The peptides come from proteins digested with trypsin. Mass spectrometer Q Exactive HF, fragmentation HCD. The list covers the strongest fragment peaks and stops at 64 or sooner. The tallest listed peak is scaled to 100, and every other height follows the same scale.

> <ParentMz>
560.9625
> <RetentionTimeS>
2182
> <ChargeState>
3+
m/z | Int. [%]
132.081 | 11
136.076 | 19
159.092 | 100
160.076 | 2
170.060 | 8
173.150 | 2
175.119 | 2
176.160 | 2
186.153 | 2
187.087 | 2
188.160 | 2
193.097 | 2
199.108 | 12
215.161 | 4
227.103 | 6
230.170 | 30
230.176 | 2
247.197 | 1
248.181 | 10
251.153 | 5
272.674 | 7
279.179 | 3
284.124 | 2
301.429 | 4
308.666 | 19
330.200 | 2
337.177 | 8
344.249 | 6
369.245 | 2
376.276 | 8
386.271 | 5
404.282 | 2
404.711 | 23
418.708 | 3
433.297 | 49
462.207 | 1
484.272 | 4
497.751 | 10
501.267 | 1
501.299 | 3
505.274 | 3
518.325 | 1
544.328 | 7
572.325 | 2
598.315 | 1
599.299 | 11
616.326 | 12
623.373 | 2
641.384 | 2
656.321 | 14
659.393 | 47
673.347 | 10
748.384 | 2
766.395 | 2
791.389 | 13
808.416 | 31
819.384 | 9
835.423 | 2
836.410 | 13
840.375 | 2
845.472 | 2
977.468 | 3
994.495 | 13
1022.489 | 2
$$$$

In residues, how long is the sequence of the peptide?
Its length is 10 residues.

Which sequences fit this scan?
[TMT6plex]-RDDGYWPEGK[TMT6plex]
Estimated confidence: very strong

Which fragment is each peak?
immonium Y 136.076 | immonium W 159.092 | internal PE-CO 199.108 | internal PE 227.103 | whole tag 230.170 | b2 2+ 251.153 | internal PEG 284.124 | b3 2+ 308.666 | y4 2+ 330.200 | b4 2+ 337.177 | y1 376.276 | b1 386.271 | b5 2+ 418.708 | y2 433.297 | b2-NH3 484.272 | b2 501.299 | y3-H2O 544.328 | b3-H2O 598.315 | b3-NH3 599.299 | b3 616.326 | y4-H2O 641.384 | b4-NH3 656.321 | y4 659.393 | b4 673.347 | a5 808.416 | b5-NH3 819.384 | b5 836.410 | y5 845.472 | a6 994.495 | b6 1022.489

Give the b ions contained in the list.
b1, b2, b3, b4, b5 and b6.

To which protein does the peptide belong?
Scaffold attachment factor B2 (Safb2, Q80YR5), residues 780 to 789.

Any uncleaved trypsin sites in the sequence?
It contains 1, located after R1.

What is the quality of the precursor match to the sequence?
That is an error of -1.0 ppm, since the calculated m/z is 560.9630.